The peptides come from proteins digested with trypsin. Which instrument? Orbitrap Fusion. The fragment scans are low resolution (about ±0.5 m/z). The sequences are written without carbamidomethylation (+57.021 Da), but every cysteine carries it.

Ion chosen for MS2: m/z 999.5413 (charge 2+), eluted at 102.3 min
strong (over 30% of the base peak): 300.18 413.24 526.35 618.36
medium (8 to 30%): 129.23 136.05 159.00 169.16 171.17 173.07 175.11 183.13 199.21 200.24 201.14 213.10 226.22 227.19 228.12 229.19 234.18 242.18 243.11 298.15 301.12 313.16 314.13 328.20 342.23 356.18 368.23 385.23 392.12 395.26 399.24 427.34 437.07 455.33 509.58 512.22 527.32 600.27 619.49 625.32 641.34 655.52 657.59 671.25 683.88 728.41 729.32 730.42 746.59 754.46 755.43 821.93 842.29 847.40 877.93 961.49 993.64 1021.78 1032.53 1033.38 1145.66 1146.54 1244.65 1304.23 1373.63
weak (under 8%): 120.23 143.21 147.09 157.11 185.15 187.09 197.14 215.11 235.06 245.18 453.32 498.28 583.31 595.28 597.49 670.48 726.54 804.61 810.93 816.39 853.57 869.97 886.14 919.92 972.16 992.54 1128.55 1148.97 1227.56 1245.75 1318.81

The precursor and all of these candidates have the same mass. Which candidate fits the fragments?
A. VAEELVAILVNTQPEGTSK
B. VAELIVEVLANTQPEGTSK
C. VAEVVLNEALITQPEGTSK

VAELIVEVLANTQPEGTSK (B).

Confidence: 99%
Peak assignments: 129.23 (y1-18); 143.21 (a2); 147.09 (y1); 171.17 (b2); 234.18 (y2); 300.18 (b3); 385.23 (a4); 392.12 (y4); 395.26 (b4-18); 413.24 (b4); 498.28 (a5); 526.35 (b5); 527.32 (b5 isotope); 597.49 (a6); 618.36 (y6); 619.49 (y6 isotope); 625.32 (b6); 726.54 (a7); 728.41 (y7-18); 754.46 (b7); 755.43 (b7 isotope); 847.40 (y8); 853.57 (b8); 961.49 (y9); 1032.53 (y10); 1033.38 (y10 isotope); 1128.55 (y11-17); 1145.66 (y11); 1146.54 (y11 isotope); 1227.56 (y12-17); 1244.65 (y12); 1245.75 (y12 isotope); 1373.63 (y13)